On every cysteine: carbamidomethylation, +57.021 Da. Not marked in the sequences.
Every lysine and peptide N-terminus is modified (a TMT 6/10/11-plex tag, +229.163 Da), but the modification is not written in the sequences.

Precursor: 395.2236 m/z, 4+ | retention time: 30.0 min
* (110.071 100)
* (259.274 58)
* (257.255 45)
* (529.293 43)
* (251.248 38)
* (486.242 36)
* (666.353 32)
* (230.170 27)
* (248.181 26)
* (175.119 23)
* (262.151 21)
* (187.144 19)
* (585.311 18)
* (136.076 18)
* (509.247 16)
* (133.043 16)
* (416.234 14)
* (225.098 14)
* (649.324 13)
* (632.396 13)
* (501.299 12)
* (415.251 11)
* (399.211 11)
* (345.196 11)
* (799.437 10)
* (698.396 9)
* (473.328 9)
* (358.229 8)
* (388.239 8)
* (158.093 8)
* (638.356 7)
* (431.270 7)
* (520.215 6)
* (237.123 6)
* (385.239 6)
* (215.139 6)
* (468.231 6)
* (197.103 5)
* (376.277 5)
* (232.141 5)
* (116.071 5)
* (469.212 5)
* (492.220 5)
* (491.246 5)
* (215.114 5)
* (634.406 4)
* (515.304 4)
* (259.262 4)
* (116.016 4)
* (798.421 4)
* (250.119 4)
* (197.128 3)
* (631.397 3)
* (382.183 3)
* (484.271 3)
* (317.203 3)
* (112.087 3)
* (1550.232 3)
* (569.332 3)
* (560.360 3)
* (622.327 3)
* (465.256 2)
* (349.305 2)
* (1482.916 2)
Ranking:
* QGNHITLVSHSR [99%]
Mods: only the fixed ones
Chemical formula: C64[13C]4H113N22[15N]O20
Calculated mass: 1576.8637 Da
Mass error: +1.0 ppm
Share of listed intensity explained: 55%
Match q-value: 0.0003
Stretches of unproven order: none
Annotated peaks:
- 110.071: imm(H)
- 529.293: b3
- 486.242: y4
- 666.353: b4
- 230.170: cleaved tag
- 175.119: y1
- 262.151: y2
- 187.144: internal IT-CO
- 585.311: y5
- 225.098: internal SH
- 649.324: b4-NH3
- 501.299: a3
- 415.251: b2
- 399.211: y3
- 799.437: y7
- 698.396: y6
- 358.229: b1
- 158.093: y1-NH3
- 638.356: a4
- 215.139: internal IT
- 468.231: y4-H2O
- 197.103: internal SH-CO
- 469.212: y4-NH3
- 197.128: internal IT-H2O
- 382.183: y3-NH3
- 112.087: imm(R-NH3)

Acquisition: The sample comes from Mytilus galloprovincialis. The sample: run type: fraction series; material: gills; mixed conditions: control, solvent control (acetone) and TDCPP 10 µg/L at 7 and 28 days; extract: high pH reversed-phase peptide fraction; fraction: fraction 8. The sample was digested using trypsin. Spectrometer: LTQ Orbitrap Elite.